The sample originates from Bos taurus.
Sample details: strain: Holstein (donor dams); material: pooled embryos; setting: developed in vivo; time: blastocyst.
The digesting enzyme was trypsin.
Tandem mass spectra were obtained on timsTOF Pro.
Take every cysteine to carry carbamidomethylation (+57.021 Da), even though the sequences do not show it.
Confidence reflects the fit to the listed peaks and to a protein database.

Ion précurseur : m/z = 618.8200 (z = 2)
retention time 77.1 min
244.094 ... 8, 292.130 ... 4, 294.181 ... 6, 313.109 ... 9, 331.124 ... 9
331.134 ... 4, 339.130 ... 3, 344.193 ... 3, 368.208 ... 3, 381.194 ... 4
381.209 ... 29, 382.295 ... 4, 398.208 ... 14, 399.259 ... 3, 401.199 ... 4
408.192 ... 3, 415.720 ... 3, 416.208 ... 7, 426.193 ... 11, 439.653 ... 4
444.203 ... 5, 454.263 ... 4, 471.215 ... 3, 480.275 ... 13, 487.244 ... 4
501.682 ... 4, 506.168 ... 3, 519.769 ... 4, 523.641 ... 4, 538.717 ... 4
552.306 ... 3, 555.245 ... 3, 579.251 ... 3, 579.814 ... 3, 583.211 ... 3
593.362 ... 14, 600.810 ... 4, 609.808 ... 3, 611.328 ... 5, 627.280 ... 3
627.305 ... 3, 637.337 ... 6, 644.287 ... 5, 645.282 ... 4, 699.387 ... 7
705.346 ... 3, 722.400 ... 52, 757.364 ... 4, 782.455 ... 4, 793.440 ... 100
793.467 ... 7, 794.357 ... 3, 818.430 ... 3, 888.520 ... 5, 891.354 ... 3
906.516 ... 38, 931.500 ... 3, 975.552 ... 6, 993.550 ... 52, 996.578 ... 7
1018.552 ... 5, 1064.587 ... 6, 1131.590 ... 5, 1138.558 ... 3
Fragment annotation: b_3 at 244.094; y_2 at 294.181; b_4-H2O at 313.109; b_4 at 331.124; y_3 at 381.209; int. SLAE at 401.199; a_5 at 416.208; b_5-H2O at 426.193; b_5 at 444.203; y_4 at 480.275; y_11-H2O++ at 552.306; y_5 at 593.362; precursor-H2O++ at 609.808; b_7 at 644.287; y_6 at 722.400; b_8 at 757.364; y_7 at 793.440; y_8-H2O at 888.520; y_8 at 906.516; y_9-H2O at 975.552; y_9 at 993.550; y_10 at 1064.587
Candidate: DGASLAELVSFK
Confidence in the match: high
Formula: C55H89N13O19
Source protein: PCI domain-containing protein 2 (PCID2, Q2TBN6)
Location: 21-32
Species: Bos taurus